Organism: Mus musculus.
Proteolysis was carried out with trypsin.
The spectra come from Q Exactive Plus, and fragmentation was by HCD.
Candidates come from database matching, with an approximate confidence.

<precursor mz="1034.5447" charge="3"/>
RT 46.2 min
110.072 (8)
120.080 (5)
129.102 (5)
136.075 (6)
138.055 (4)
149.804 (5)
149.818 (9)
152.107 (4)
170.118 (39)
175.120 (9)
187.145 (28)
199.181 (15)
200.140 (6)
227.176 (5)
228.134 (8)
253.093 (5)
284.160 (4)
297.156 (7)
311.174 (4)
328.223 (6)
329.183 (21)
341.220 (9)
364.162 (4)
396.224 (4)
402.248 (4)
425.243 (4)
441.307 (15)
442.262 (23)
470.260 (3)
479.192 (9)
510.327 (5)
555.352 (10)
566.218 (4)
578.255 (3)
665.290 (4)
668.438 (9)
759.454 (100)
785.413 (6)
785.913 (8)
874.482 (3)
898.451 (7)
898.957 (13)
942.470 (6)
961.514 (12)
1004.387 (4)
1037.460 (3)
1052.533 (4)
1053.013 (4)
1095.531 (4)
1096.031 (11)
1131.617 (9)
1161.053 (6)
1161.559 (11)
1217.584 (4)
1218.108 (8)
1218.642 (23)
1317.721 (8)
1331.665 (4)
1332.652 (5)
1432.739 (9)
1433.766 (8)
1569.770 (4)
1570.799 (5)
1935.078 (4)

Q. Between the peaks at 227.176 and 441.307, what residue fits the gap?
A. Taking the difference yields 214.131, in agreement with lysine (K) with hydroxyisobutyrylation, residue mass 214.132.

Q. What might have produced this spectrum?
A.
#1 ILK(hib)NLIMSGYSPEHDVSGISDPFLQVR [90%]

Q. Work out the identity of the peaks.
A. 110.072 = imm. H | 120.080 = imm. F | 136.075 = imm. Y | 175.120 = y1+ | 199.181 = a2+ | 200.140 = int NL-CO | 227.176 = b2+ | 228.134 = int NL | 253.093 = int HD | 328.223 = int LK(hib) | 329.183 = int K(hib)N | 341.220 = int NLI | 364.162 = int PEH | 402.248 = y3+ | 441.307 = b3+ | 479.192 = int PEHD | 555.352 = b4+ | 578.255 = int PEHDV | 665.290 = int PEHDVS | 668.438 = b5+ | 759.454 = y6+ | 785.413 = y14++ | 785.913 = y14++ M+1 | 874.482 = y7+ | 898.451 = y16++ | 898.957 = y16++ M+1 | 961.514 = y8+ | 1095.531 = y20++ | 1131.617 = y10+ | 1161.053 = y21++ | 1161.559 = y21++ M+1 | 1217.584 = y22++ | 1218.642 = y11+ | 1317.721 = y12+ | 1432.739 = y13+

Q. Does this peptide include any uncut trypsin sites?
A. None.